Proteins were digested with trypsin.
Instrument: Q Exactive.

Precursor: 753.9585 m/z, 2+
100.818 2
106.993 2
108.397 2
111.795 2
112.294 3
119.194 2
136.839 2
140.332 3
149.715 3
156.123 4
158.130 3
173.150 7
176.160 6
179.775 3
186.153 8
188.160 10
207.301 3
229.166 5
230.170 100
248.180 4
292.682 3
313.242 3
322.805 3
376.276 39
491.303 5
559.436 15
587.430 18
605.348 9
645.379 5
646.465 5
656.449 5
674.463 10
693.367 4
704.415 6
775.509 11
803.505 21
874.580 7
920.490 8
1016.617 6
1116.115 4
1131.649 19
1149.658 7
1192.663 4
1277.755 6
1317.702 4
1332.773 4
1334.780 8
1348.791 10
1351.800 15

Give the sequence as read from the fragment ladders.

The precursor ion (m/z 753.9585, charge 2+) has a neutral mass of 1505.902 Da.

Series: y; read from: C-terminus; start: water plus a proton (19.018):
y1 376.276: +357.258 = K(+229.16)
y2 491.303: +115.027 = D
y3 605.348: +114.045 = N
y4 704.415: +99.067 = V
y6 920.490: +216.075 = a gap, perhaps D + T, or E + S
Remainder from the last y ion to MH+: 586.42 = K(+229.16) with the terminal +229.16

Here is the b series, read from the N-terminus and starting from a proton (1.007):
b1 587.430: +586.423 = K(+229.16) with the terminal +229.16
b2 674.463: +87.033 = S
b3 803.505: +129.042 = E
b5 1016.617: +213.112 = a gap, perhaps G + R, or N + V
b6 1131.649: +115.032 = D
How far from the last b ion to MH+ minus water? 357.25 = K(+229.16)

Peptide match (+229.16)-K(+229.16)SEVNDK(+229.16); calc. mass 1505.902 Da.

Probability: 99%
Peak labels:
376.276,y1
491.303,y2
605.348,y3
704.415,y4
920.490,y6
587.430,b1
674.463,b2
803.505,b3
1016.617,b5
1131.649,b6
656.449,b2-H2O
559.436,a1
646.465,a2
775.509,a3
230.170,whole tag